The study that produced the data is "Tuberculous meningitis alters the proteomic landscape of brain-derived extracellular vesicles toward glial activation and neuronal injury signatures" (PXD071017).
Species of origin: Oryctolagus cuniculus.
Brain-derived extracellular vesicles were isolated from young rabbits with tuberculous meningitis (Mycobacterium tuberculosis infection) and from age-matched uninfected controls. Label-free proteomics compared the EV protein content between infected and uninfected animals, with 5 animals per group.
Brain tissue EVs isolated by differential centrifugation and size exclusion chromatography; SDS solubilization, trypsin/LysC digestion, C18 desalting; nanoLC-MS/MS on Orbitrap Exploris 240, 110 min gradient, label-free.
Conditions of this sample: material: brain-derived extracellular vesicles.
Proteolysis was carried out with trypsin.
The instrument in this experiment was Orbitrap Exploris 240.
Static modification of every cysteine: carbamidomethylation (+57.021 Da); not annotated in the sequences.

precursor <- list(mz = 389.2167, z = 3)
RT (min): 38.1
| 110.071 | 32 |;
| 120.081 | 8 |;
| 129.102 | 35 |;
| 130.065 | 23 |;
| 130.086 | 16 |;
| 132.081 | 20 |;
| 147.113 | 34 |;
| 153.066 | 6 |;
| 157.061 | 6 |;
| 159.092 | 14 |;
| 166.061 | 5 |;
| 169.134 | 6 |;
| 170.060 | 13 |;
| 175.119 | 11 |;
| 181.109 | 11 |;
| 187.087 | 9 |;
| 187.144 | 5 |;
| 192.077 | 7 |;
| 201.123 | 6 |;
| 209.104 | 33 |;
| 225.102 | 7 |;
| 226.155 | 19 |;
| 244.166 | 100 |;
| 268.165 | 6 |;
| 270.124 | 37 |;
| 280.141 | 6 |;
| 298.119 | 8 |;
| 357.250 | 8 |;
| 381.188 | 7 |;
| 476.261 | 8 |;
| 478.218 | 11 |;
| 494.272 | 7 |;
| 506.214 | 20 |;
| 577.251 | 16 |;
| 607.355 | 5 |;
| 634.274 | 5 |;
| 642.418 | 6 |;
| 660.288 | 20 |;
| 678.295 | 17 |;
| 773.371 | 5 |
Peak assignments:
| m/z | ion |
|---|---|
| 147.113 | y1 +K |
| 244.166 | y2 +P |
| 357.250 | y3 +I |
| 642.418 | y6 +ATI |
| 129.102 | y1-H2O |
| 130.086 | y1-NH3 |
| 226.155 | y2-H2O |
| 298.119 | b2-H2O |
| 506.214 | b4-H2O |
| 577.251 | b5-H2O |
| 678.295 | b6-H2O |
| 181.109 | internal AH-CO |
| 209.104 | internal AH |
| 280.141 | internal AHA |
| 381.188 | internal AHAT |
| 110.071 | imm(H) |
| 159.092 | imm(W) |
Interpretation: EWAHATIIPK - very likely
Formula: C55H84N14O14
Mass error: -0.7 ppm
Bonds covered: 4 of 9
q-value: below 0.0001
Source protein: Protein phosphatase 2 scaffold subunit Aalpha (PPP2R1A, G1TCZ8)
Position in protein: 430-439
Stretches of unproven order: E1-H4, A5-I7